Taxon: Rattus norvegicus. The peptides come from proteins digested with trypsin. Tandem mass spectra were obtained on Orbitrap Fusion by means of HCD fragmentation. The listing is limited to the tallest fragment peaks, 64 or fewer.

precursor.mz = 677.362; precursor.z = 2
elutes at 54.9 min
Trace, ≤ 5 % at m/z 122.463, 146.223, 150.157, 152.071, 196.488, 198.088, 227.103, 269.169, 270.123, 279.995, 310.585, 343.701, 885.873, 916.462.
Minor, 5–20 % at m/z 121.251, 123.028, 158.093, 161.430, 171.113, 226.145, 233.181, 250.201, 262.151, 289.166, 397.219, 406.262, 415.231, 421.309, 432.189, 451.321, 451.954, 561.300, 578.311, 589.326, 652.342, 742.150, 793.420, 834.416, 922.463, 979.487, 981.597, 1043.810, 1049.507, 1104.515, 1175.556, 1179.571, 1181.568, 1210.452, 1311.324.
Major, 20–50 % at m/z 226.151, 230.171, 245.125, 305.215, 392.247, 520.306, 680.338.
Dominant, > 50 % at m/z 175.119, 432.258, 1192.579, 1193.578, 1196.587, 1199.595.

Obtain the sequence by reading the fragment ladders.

At charge 2+, a precursor m/z of 677.362 gives a neutral mass of 1352.709 Da.

y ions: C-terminus first, starting mass water plus a proton (19.018):
y1 175.119: +156.101 = R
y2 262.151: +87.032 = S
y4 432.258: +170.107 = possibly A + V, or G + L/I
y5 561.300: +129.042 = E
y7 834.416: +273.116 = possibly C(+57.02) + L/I, or S + W
Last y ion to whole peptide (MH+): 519.30 = possibly N + T, or Q + S, after taking off the terminal +304.21

b series, reading in from the N-terminus, initial value a proton (1.007):
b1 392.247: +391.240 = S with the terminal +304.21
b2 520.306: +128.059 = Q
b3 680.338: +160.032 = C(+57.02)
b4 793.420: +113.082 = L/I
b5 922.463: +129.043 = E
b6 979.487: +57.024 = G
Between the last b ion and the whole peptide (MH+ - H2O): 356.22 = a stretch of undetermined residues

Across the two ladders, b 979.487 to the complement of y 262.151: 113.09 = L/I

The peptide in the match is [TMTpro]-SQC[Carbamidomethyl]IEGISR, at 1352.704 Da by calculation. These steps cannot tell L from I.

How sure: 0.99
Peak identities: 158.093: y1-NH3, 175.119: y1, 245.125: y2-NH3, 262.151: y2, 305.215: whole tag, 392.247: b1, 415.231: y4-NH3, 432.258: y4, 520.306: b2, 561.300: y5, 652.342: a3, 680.338: b3, 793.420: b4, 834.416: y7, 922.463: b5, 979.487: b6